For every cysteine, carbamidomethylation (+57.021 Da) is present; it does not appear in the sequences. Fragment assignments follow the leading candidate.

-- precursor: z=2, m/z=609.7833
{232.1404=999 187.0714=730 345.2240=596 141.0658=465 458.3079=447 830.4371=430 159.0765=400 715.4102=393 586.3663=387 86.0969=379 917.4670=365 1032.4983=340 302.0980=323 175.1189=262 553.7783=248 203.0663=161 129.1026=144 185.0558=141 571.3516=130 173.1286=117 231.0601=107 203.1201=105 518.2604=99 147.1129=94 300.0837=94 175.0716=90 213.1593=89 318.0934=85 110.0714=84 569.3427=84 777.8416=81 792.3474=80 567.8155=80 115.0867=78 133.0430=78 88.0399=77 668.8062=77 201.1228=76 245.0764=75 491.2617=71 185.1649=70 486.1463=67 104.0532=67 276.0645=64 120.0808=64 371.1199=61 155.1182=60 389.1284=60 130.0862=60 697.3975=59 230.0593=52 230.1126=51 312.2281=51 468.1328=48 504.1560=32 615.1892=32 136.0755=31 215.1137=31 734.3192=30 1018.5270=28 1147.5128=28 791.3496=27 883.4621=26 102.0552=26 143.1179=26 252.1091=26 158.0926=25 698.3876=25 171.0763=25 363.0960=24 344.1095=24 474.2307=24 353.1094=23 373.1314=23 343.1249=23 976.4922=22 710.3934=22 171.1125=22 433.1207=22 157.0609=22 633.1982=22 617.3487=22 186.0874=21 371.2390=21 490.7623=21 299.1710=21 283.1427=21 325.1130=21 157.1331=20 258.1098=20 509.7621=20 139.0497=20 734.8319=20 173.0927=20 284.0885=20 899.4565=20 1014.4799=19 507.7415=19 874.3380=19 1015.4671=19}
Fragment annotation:
  175.1189 y1 +R
  232.1404 y2 +G
  345.2240 y3 +L
  458.3079 y4 +L
  586.3663 y5 +Q
  715.4102 y6 +E
  830.4371 y7 +D
  917.4670 y8 +S
  1032.4983 y9 +D
  1147.5128 y10 +D
  187.0714 b2 +AD
  302.0980 b3 +D
  389.1284 b4 +S
  504.1560 b5 +D
  633.1982 b6 +E
  874.3380 b8 +QL
  158.0926 y1-NH3
  215.1137 y2-NH3
  569.3427 y5-NH3
  697.3975 y6-H2O
  698.3876 y6-NH3
  899.4565 y8-H2O
  1014.4799 y9-H2O
  1015.4671 y9-NH3
  507.7415 y9-H2O(2+)
  284.0885 b3-H2O
  371.1199 b4-H2O
  486.1463 b5-H2O
  615.1892 b6-H2O
  159.0765 a2
  143.1179 int. LG-CO
  171.1125 int. LG
  175.0716 int. DS-CO
  185.0558 int. DS-H2O
  203.0663 int. DS
  230.1126 int. EQ-CO
  231.0601 int. DD
  245.0764 int. DE
  258.1098 int. EQ
  300.0837 int. DDS-H2O
  318.0934 int. DDS
  433.1207 int. DDSD
  86.0969 imm. L/I
  88.0399 imm. D
  102.0552 imm. E
Possible peptides:
  ADDSDEQLLGR (confidence 0.99)
Calculated mass: 1217.5524 Da
Precursor error: -0.3 ppm
Matched intensity: 69%
Bonds covered: 10 of 10
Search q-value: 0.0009
Protein's organism: Nematostella vectensis
Observed mass: 1217.552 Da
Residues the ladder does not order: none

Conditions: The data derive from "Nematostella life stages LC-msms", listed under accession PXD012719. Organism(s): Nematostella vectensis. enzyme=trypsin. Recorded with HCD fragmentation (instrument: Q Exactive).